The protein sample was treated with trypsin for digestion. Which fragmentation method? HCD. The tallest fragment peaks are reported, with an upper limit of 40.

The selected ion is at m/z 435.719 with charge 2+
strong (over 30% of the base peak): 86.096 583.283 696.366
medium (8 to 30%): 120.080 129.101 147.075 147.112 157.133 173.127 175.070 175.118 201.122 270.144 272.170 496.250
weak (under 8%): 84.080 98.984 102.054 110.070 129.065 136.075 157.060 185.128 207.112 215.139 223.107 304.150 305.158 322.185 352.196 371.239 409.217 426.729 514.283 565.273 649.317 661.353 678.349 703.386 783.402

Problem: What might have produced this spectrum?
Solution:
  SSLSSSFR | 99%

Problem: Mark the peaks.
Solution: y5 = 583.283, immonium L/I = 86.096, y6 = 696.366, y4 = 496.250, a2 = 147.075, y1 = 175.118, b2 = 175.070, int(SL-CO) = 173.127, b3-H2O = 270.144, immonium F = 120.080, int(SL) = 201.122, y3 = 409.217, y2-NH3 = 305.158, b2-H2O = 157.060, y5-H2O = 565.273, y7 = 783.402, y6-H2O = 678.349, y2 = 322.185

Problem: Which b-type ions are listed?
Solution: b2.

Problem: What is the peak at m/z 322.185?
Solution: The ion y2 accounts for m/z 322.185: the last 2 residues (FR), charge 1+.

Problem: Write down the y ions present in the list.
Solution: y1, y2, y3, y4, y5, y6 and y7.